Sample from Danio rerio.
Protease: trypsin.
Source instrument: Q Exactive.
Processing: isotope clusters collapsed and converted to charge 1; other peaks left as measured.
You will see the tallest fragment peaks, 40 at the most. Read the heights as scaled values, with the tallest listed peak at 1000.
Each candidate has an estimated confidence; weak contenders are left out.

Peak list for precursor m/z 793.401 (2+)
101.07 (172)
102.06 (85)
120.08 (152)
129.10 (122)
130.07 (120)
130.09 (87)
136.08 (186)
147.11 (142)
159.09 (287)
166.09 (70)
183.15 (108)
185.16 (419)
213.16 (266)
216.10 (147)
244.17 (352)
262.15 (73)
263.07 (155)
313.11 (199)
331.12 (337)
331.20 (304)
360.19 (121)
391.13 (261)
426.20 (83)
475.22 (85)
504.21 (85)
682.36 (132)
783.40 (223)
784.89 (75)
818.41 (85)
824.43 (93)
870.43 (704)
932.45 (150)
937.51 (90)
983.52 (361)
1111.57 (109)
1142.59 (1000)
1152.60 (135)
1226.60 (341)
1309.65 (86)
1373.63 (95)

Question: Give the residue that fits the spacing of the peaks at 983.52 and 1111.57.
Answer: With a residue mass of 128.06, glutamine (Q) matches the gap of 128.05.

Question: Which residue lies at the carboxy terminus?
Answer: Residue: lysine (K).

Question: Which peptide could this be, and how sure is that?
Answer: LVM(+15.99)DQISTGFFSPK
ID confidence: almost certain

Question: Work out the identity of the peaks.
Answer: 101.07 imm(Q); 120.08 imm(F); 129.10 y1-H2O; 130.09 y1-NH3; 147.11 y1; 185.16 a2; 213.16 b2; 244.17 y2; 263.07 int M(+15.99)D; 331.20 y3; 360.19 b3; 391.13 int M(+15.99)DQ; 475.22 b4; 504.21 int M(+15.99)DQI; 682.36 y6; 783.40 y7; 784.89 prec-NH3^2+; 870.43 y8; 983.52 y9; 1111.57 y10; 1226.60 y11; 1309.65 y12-CH4SO; 1373.63 y12

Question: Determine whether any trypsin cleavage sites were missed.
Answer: None present.

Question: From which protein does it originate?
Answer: Alpha-1,4 glucan phosphorylase (pygb, A4IG19), residues 741 to 754.

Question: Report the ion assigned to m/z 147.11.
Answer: The signal at m/z 147.11 is annotated y1: the last residue (K), charge 1+.